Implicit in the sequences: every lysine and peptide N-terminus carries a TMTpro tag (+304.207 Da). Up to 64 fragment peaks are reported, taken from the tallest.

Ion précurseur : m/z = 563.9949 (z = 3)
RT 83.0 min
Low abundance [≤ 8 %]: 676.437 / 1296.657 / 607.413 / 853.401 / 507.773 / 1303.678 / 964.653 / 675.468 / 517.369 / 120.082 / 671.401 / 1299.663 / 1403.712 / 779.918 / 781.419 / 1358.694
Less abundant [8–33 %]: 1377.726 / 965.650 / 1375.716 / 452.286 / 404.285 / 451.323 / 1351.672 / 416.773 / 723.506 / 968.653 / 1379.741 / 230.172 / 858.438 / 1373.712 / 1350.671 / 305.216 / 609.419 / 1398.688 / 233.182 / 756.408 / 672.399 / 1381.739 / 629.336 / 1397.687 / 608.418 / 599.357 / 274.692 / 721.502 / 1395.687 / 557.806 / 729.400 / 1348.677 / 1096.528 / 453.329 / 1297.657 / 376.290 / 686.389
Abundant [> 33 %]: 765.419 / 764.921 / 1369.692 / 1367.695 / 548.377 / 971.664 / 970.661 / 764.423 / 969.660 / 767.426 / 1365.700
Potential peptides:
1. FFSGDRGAPK [90%]
Elemental formula: C65[13C]14H122N16[15N]4O20
Calculated mass: 1688.9495 Da
Explained intensity: 15%
Bond coverage: 7 of 9
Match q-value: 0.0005
Protein's organism: Mus musculus
Neutral mass: 1688.963 Da
Order taken from the database: G4-D5, G7-A8
Assigned peaks: 120.082 [imm. F], 274.692 [y2²⁺], 305.216 [cleaved tag], 416.773 [y5²⁺], 451.323 [y1], 452.286 [b1], 507.773 [b6²⁺], 548.377 [y2], 599.357 [b2], 676.437 [y4], 686.389 [b3], 858.438 [b5]

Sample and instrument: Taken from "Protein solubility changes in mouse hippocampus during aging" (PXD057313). The sample under study is from Mus musculus. The study examines how protein solubility changes in the mouse hippocampus during aging, profiling soluble and insoluble protein fractions. Samples from different ages and fractions were labelled with 18-plex TMT, pooled, and fractionated by basic pH reverse phase chromatography, so each run holds all conditions. Digestion of the proteins employed trypsin. Measured on Orbitrap Exploris 480 (HCD).